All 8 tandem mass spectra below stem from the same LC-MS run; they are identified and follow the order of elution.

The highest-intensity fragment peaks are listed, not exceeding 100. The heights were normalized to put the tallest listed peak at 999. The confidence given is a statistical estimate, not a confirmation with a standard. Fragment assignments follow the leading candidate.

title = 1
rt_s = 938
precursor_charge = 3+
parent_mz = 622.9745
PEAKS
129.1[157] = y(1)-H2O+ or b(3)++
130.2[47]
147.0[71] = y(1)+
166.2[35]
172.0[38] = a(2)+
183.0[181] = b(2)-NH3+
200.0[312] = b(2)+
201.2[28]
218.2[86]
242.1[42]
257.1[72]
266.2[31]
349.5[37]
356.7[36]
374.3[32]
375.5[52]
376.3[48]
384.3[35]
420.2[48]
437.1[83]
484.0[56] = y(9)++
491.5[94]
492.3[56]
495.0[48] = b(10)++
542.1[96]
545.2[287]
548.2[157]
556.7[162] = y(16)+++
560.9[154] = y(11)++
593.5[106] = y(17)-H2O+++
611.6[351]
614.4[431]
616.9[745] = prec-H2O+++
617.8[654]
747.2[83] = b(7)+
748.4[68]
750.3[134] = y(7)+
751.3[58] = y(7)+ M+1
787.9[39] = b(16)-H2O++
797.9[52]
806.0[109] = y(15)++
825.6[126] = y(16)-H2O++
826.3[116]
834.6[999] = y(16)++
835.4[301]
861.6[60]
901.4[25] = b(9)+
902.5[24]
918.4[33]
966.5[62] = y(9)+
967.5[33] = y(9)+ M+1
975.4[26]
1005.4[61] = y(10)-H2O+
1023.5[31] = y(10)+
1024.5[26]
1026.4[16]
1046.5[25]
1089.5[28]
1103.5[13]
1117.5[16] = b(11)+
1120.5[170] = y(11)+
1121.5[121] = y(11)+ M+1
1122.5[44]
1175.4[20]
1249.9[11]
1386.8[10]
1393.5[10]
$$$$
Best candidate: AQGPQHQPGSEGPSYAKK (fairly confident, 90%)
Elemental formula: C80H123N25O27; Cleavages seen: 8 of 17; From protein: Mitochondrial import inner membrane translocase subunit TIM50 (Timm50, Q9D880)

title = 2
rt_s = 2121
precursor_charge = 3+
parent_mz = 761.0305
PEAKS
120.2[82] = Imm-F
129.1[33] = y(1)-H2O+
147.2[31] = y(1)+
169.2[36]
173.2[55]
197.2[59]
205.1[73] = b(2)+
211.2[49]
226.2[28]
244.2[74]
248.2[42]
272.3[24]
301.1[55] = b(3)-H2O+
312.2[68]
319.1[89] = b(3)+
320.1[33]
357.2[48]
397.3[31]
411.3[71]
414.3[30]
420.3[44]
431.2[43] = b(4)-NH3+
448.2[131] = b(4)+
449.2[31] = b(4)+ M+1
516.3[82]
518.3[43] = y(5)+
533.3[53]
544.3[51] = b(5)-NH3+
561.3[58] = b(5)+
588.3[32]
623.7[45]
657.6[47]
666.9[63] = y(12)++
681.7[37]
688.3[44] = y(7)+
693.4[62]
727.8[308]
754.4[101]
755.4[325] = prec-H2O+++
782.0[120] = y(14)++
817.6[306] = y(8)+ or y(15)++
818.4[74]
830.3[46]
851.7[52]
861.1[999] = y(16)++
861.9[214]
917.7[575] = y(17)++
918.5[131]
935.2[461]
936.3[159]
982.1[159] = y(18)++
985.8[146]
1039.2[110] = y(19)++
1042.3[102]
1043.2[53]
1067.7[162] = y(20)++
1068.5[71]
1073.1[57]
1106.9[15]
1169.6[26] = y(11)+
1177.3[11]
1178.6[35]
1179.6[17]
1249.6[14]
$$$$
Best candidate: FGNELSADDYSHKEAVANSVK (confident, 99%)
Elemental formula: C98H149N27O36; Cleavages seen: 11 of 20; From protein: 1-phosphatidylinositol 4,5-bisphosphate phosphodiesterase (Plcb4, Q91UZ1)

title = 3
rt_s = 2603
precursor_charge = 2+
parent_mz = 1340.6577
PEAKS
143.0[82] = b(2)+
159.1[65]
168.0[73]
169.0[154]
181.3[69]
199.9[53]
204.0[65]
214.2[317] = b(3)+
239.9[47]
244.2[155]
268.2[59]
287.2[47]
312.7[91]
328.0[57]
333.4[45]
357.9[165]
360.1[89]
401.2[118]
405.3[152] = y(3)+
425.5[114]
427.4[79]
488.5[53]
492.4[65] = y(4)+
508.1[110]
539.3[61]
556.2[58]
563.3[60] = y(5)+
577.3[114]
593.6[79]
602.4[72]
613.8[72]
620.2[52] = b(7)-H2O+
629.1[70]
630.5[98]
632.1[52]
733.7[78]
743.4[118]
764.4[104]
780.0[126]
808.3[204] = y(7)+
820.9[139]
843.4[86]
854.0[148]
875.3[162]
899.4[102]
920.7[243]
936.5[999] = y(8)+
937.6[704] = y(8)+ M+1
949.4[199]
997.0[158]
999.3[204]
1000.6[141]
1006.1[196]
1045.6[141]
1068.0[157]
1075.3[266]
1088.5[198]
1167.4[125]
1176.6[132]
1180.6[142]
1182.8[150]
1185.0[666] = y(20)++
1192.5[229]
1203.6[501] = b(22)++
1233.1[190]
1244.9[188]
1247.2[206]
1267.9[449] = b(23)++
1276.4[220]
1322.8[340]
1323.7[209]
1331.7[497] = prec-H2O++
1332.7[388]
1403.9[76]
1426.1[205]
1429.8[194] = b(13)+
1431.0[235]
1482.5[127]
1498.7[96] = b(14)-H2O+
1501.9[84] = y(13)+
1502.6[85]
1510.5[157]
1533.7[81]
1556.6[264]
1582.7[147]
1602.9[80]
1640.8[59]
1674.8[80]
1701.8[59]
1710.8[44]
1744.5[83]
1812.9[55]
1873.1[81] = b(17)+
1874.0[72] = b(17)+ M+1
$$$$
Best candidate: AAAVPVEFKEHHLSEVQNMASEEK (fairly confident, 90%)
Elemental formula: C116H182N32O39S; Cleavages seen: 12 of 23; From protein: Isocitrate dehydrogenase [NAD] subunit, mitochondrial (Idh3b, Q91VA7)

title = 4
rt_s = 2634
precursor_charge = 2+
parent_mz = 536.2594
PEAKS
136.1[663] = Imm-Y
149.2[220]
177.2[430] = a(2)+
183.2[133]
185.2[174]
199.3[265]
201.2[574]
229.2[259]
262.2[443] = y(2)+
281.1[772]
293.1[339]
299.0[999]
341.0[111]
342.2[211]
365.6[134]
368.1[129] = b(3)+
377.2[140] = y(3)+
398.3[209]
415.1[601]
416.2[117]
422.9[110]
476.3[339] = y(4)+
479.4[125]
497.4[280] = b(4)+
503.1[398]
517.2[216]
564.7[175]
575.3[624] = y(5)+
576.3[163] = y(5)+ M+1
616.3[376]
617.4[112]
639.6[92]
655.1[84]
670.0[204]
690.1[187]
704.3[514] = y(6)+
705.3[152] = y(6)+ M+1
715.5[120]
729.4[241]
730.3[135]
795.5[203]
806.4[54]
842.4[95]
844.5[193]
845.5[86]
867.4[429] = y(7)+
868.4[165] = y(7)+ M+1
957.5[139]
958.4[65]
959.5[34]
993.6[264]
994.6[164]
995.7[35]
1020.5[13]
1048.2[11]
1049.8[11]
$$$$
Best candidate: GFYEVVDSR (confident, 99%)
Elemental formula: C48H70N12O16; Cleavages seen: 6 of 8; From protein: E3 ubiquitin-protein ligase HECW1 (Hecw1, Q8K4P8)

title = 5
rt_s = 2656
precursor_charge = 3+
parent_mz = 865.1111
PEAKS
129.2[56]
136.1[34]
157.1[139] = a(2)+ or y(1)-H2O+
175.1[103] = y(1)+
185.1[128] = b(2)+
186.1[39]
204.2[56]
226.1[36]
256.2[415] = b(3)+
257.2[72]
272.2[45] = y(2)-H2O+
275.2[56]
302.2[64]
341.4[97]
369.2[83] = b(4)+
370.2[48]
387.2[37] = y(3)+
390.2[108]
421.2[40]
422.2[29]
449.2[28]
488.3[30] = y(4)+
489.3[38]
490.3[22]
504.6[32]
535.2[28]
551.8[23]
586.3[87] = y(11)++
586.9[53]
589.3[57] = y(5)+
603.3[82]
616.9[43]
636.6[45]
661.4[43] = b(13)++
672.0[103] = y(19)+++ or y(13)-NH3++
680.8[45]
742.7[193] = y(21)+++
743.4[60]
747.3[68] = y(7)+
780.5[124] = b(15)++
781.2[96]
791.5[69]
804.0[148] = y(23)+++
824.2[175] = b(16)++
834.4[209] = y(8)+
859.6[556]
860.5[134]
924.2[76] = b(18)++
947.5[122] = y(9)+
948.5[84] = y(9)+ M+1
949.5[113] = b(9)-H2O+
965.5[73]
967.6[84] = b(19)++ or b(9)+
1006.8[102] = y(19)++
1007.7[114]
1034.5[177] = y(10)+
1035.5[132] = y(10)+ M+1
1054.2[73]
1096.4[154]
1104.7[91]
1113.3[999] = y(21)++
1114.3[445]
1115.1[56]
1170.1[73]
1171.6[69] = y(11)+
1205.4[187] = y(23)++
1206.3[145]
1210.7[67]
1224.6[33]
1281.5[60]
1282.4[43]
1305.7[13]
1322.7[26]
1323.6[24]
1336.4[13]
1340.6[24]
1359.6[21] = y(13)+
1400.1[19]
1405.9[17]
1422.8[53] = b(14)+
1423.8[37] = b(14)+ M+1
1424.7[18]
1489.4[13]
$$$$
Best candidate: AIAIPDERTPVASTHSISSATTPDR (confident, 99%)
Elemental formula: C109H181N33O40; Cleavages seen: 15 of 24; From protein: MAP/microtubule affinity-regulating kinase 3 (Mark3, A0A1Y7VNZ6)

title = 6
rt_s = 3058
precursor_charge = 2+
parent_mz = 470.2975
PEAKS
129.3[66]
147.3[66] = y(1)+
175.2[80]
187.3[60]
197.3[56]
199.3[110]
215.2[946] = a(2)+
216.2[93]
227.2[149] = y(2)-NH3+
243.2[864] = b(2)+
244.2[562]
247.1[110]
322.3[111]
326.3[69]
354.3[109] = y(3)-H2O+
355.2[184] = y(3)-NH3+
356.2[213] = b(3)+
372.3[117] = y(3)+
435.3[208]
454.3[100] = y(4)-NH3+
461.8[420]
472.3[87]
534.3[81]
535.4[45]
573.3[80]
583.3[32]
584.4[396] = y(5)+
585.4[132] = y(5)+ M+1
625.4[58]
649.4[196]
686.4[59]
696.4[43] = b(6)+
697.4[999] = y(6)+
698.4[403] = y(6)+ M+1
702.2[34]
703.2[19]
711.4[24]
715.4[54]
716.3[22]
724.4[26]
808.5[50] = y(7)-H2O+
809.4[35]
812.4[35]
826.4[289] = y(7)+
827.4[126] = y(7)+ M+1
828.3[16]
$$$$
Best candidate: LELLVQPK (confident, 99%)
Elemental formula: C44H78N10O12; Cleavages seen: 6 of 7

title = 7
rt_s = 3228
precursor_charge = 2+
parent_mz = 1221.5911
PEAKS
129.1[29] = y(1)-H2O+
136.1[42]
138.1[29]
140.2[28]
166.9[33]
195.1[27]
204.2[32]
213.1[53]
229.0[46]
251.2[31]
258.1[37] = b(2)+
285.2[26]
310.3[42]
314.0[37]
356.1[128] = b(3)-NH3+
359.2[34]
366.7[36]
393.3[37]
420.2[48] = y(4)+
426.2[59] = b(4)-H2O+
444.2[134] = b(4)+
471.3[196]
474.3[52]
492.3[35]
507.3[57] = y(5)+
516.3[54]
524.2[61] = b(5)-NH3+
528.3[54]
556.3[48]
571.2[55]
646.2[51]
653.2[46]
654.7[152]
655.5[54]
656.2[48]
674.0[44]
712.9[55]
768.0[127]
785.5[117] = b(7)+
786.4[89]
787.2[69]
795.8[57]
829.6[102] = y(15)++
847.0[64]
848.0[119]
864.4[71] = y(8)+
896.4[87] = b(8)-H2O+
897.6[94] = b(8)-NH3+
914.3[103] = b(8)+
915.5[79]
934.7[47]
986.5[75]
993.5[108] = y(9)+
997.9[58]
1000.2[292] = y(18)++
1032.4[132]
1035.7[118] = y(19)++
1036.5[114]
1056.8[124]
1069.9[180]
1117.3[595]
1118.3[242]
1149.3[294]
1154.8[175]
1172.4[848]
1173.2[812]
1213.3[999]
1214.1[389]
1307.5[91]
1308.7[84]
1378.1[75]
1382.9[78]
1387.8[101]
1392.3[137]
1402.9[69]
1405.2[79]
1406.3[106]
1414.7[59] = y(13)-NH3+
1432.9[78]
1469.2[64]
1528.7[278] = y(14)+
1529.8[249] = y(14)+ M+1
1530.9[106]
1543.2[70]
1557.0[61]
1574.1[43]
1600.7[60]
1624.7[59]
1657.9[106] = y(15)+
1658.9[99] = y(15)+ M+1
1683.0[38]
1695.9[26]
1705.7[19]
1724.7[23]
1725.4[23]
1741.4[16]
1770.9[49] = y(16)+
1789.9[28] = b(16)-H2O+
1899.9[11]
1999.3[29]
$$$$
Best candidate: QEDAPMIEPLVPEETKQSSGEK (fairly confident, 90%)
Elemental formula: C103H168N26O40S; Cleavages seen: 10 of 21; From protein: Band 4.1-like protein 3 (Epb41l3, Q9WV92)

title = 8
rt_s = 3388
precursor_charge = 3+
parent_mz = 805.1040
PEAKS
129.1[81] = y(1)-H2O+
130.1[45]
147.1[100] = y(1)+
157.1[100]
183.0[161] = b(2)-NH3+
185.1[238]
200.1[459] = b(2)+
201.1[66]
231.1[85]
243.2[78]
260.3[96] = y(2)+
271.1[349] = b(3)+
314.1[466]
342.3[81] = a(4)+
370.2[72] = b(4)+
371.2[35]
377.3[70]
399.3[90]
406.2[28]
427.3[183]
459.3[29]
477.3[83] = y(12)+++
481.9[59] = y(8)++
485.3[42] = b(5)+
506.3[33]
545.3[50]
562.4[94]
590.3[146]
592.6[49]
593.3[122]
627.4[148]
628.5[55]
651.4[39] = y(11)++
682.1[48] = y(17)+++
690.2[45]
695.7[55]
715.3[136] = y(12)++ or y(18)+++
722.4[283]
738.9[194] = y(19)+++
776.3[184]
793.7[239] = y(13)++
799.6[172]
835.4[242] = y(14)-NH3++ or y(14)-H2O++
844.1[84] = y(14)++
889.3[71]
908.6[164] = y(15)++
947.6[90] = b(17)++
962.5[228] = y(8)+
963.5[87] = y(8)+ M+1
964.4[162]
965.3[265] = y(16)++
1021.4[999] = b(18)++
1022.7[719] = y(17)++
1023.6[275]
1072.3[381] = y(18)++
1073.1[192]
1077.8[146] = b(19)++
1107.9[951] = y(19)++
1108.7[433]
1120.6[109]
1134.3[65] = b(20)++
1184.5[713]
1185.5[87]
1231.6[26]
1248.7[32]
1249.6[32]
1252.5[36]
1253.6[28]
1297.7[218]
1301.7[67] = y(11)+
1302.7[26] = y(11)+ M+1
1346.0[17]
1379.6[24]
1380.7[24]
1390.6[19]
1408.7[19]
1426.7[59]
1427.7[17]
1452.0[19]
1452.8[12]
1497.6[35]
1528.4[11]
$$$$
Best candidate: AQAVDIETRKPLEPESEFIIK (confident, 99%)
Elemental formula: C108H177N27O35; Cleavages seen: 14 of 20; From protein: Cadherin-12 (Cdh12, Q5RJH3)

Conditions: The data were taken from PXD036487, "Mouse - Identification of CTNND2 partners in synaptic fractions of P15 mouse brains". Sample from Mus musculus. The study seeks binding partners of the synaptic protein CTNND2 (delta-catenin) in developing synapses. Synaptic membrane fractions from postnatal day 15 mouse brains were immunoprecipitated with an anti-CTNND2 antibody or control rabbit IgG, and the bound proteins were identified by LC-MS/MS. Sample conditions: strain: Swiss; material: brain synaptic membrane fraction; time: postnatal day 15. The protein sample was treated with trypsin for digestion. Fragment spectra were generated by HCD and measured on Orbitrap Fusion. Fragment tolerance: 0.5 m/z.